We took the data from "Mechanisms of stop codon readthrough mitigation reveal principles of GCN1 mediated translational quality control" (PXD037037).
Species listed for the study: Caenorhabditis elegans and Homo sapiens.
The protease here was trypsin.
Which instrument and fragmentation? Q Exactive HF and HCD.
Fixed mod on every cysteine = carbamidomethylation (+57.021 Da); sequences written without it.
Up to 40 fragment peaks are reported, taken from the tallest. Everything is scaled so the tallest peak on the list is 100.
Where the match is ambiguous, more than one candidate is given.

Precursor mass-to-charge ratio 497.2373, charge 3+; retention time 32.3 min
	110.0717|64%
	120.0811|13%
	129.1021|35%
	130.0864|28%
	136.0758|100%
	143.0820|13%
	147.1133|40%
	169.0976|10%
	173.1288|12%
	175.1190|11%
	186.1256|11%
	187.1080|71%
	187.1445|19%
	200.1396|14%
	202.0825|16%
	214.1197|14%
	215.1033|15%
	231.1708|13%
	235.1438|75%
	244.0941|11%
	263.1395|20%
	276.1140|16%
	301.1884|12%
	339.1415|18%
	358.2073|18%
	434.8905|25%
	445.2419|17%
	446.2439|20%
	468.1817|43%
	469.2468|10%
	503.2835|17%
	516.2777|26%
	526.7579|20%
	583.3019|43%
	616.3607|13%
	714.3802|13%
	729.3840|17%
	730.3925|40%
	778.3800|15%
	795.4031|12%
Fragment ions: 147.11 [y1], 503.28 [y4], 616.36 [y5], 339.14 [b3], 468.18 [b4], 129.10 [y1-H2O], 130.09 [y1-NH3], 110.07 [Imm-H]
Proposed sequence: HSNEM[Oxidation]TGTIENIK
Assignment confidence: good, 90%
Mods: oxidation on M5
Molecular formula: C60H100N18O24S
Calculated monoisotopic mass: 1488.6879 Da
Mass error: +1.5 ppm
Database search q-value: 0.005
Residues the ladder does not order: H1-N3, M5-T8, E10-I12
Probable co-eluting peptide: YVNVASGPGK (2+, m/z 496.27): 263.14 [b2], 301.19 [y3], 358.21 [y4], 445.24 [y5], 516.28 [y6]